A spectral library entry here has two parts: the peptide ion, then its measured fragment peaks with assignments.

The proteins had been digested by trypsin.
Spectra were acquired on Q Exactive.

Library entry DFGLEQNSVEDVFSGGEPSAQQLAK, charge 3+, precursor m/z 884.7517
102.0551 0.159 imm(E)
120.0808 0.752 imm(F)
129.0653 0.075
129.1017 0.104 y(1)-H2O
130.0496 0.061
130.0858 0.048 y(1)-NH3
136.0747 0.039
147.1124 0.124 y(1)
159.0755 0.063 int. SA
175.1184 0.152
187.0713 0.213 int. GE
187.1068 0.070 int. SV
195.0760 0.064
202.0811 0.094 int. NS
212.1016 0.043
218.1487 0.053 y(2)
230.1133 0.046
235.1071 0.225 a(2)
240.0968 0.042
245.0754 0.043 int. ED
258.1081 0.146
259.0919 0.101
263.1022 0.118 b(2)
273.1560 0.037
283.1406 0.050 int. NSV-H2O
301.1491 0.038 int. NSV
316.1136 0.054
320.1240 0.285 b(3)
331.1215 0.040 int. SGGE
331.2334 0.047 y(3)
341.1441 0.046 int. GGEP
384.1862 0.112 int. PSAQ
387.1502 0.054
398.1657 0.044
412.1786 0.038
419.2421 0.105
459.2928 0.059 y(4)
512.2424 0.103 int. PSAQQ
518.3105 0.039
587.3506 0.041 y(5)
625.3256 0.039 int. PSAQQL
658.3848 0.052 y(6)
674.3958 0.090
745.4136 0.107 y(7)
802.4567 0.075
842.4698 1.000 y(8)
891.3815 0.050 b(8)
933.4977 0.237
1028.5276 0.053 y(10)
1080.5652 0.268
1081.4646 0.047
1082.5574 0.172
1085.5645 0.070 y(11)
1086.5508 0.037
1151.6071 0.159
1152.5977 0.416
1172.6028 0.041 y(12)
1173.5862 0.093
1222.6309 0.093
1223.6456 0.221
1294.6609 0.114
1380.7126 0.042
1381.7059 0.156
1690.0764 0.041
Estimated confidence: confident

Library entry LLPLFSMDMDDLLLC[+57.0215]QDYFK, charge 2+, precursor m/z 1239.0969
171.3999 0.092
183.1494 0.590
206.0719 0.070
211.1448 0.463
227.1759 0.106 b(2)
247.6894 0.078
269.1511 0.116
294.1822 0.098 y(2)
324.2284 0.087 b(3)
358.2122 0.234 int. PLF
362.1000 0.085 int. DMD
367.3892 0.103
385.6263 0.184
385.6548 0.176
397.0102 0.106
427.2339 0.204
445.2444 0.100 int. PLFS
457.2469 0.113 y(3)
470.0217 0.092
570.4086 0.107
572.2737 0.157 y(4)
649.7614 0.112
700.3357 0.179 y(5)
769.6182 0.125
860.3632 0.756 y(6)
973.4459 0.525 y(7)
1086.5341 0.208 y(8)
1542.6016 1.000
1560.7075 0.215 y(12)
1892.7990 0.216
2265.3745 0.179
2419.8608 0.278
Estimated confidence: confident

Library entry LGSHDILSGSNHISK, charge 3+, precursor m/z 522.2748
110.0693 0.882 imm(H)
112.0577 0.182
112.0650 0.094
115.6171 0.068
120.0811 0.147
129.1025 0.562 y(1)-H2O
130.0862 0.159 y(1)-NH3
133.0440 0.103
136.0759 0.286
147.1130 0.192 y(1)
167.0555 0.147
171.1129 0.142 b(2)
175.1187 0.201
201.1234 0.187
225.1000 0.076
234.1461 0.205 y(2)
242.1508 0.123
251.1521 0.112
252.1089 0.085
253.0927 0.142
289.6533 0.156
298.1579 0.093
299.0629 0.482
300.0621 0.157
305.6492 0.104
335.1485 0.102
347.2275 0.089 y(3)
397.1453 0.246 int. GSHD
417.0377 0.112
453.2042 0.098
455.1971 0.167
465.1764 0.091
483.1963 0.308
492.2180 0.140 b(5)-H2O
510.2303 1.000 b(5)
524.3375 0.097
550.7239 0.110
578.2946 0.117
595.3175 0.131 a(6)
596.2845 0.116
601.1134 0.365
623.3145 0.555 b(6)
688.3510 0.111
742.3923 0.125 y(7)
829.4108 0.227 y(8)
1006.9361 0.148
1050.1007 0.131
1165.8063 0.150
1250.0732 0.144
1283.6028 0.145
Estimated confidence: confident